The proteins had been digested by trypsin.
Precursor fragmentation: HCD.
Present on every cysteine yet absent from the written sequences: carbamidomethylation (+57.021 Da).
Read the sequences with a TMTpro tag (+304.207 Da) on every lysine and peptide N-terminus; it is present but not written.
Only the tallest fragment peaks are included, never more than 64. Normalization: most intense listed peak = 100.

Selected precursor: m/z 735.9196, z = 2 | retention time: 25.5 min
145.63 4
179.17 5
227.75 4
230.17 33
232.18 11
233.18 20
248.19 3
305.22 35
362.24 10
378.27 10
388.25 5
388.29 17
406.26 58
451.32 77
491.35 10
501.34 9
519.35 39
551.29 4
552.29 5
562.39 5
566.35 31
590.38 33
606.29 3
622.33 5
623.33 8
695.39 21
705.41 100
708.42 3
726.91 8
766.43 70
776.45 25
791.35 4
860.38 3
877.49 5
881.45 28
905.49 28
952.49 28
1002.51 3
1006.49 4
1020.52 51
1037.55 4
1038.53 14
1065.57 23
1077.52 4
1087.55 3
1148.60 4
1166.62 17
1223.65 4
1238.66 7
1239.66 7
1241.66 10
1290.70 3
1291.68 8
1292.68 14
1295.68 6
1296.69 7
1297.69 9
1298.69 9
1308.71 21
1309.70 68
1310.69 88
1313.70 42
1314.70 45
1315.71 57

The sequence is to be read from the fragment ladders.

The precursor has m/z 735.9196 and charge 2+, which gives a neutral mass of 1469.825 Da.

Starting from water plus a proton (19.018), the y series reads from the C-terminus:
y1 451.32: +432.30 = K(+304.21)
y2 566.35: +115.03 = D
y3 695.39: +129.04 = E
y4 766.43: +71.04 = A
y5 881.45: +115.02 = D
y6 952.49: +71.04 = A
y7 1065.57: +113.08 = L/I
From the last y ion to the intact peptide (MH+): 405.26 = T with the terminal +304.21

With a proton (1.007) as the starting point, the b ladder from the N-terminus reads:
b1 406.26: +405.25 = T with the terminal +304.21
b2 519.35: +113.09 = L/I
b3 590.38: +71.03 = A
b4 705.41: +115.03 = D
b5 776.45: +71.04 = A
b6 905.49: +129.04 = E
b7 1020.52: +115.03 = D
Gap between the last b ion and the whole peptide (MH+, less water): 432.30 = K(+304.21)

The peptide that matches is TLADAEDK, with a calculated mass of 1469.822 Da. The mass differences alone cannot distinguish L from I.

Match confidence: confident
Assignments:
y1: 451.32
y2: 566.35
y3: 695.39
y4: 766.43
y5: 881.45
y6: 952.49
y7: 1065.57
b1: 406.26
b2: 519.35
b3: 590.38
b4: 705.41
b5: 776.45
b6: 905.49
b7: 1020.52
b2-18: 501.34
b7-18: 1002.51
a1: 378.27
a2: 491.35
a3: 562.39
a6: 877.49
parent-18^2: 726.91
tag ion: 305.22